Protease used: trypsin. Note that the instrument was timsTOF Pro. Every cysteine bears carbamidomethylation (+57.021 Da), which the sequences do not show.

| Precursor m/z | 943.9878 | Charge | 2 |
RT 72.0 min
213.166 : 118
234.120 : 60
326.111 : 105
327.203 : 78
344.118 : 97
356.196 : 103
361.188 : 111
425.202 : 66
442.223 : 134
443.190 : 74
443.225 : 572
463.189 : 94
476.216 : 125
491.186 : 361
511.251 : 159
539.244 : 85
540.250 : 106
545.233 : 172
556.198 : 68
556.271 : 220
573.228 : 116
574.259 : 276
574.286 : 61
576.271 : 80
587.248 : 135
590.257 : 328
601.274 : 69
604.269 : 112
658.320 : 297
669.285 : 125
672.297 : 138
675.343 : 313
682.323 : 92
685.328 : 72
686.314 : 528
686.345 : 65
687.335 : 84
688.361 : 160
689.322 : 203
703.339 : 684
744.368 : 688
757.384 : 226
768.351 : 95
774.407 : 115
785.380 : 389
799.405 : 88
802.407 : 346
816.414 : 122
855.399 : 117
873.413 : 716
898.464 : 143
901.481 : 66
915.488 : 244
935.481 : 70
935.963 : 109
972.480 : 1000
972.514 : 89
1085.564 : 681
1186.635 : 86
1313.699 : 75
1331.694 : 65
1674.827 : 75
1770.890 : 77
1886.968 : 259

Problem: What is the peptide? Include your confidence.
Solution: VINDNFVIVEGLMSTVH
Confidence in the match: 0.99

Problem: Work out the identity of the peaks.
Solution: 327.20 -> b3, 344.12 -> int(NDN), 356.20 -> y3, 361.19 -> int(NFV), 425.20 -> b4-17, 442.22 -> b4, 443.23 -> y4, 476.22 -> int(DNFV), 491.19 -> int(NDNF), 539.24 -> b5-17, 556.27 -> b5, 574.26 -> y5, 675.34 -> a6, 685.33 -> b6-18, 686.31 -> b6-17, 703.34 -> b6, 744.37 -> y7, 774.41 -> a7, 785.38 -> b7-17, 802.41 -> b7, 855.40 -> y8-18, 873.41 -> y8, 898.46 -> b8-17, 915.49 -> b8, 935.48 -> parent-17^2+, 972.48 -> y9, 1085.56 -> y10, 1313.70 -> b12, 1331.69 -> y12, 1674.83 -> y15, 1770.89 -> y16-17, 1886.97 -> parent

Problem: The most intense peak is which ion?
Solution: m/z 972.480 corresponds to y9, i.e. the last 9 residues (VEGLMSTVH), charge 1+.

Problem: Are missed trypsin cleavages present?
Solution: Missed cleavages: none.

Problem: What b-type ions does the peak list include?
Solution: b3, b4, b5, b6, b7, b8 and b12.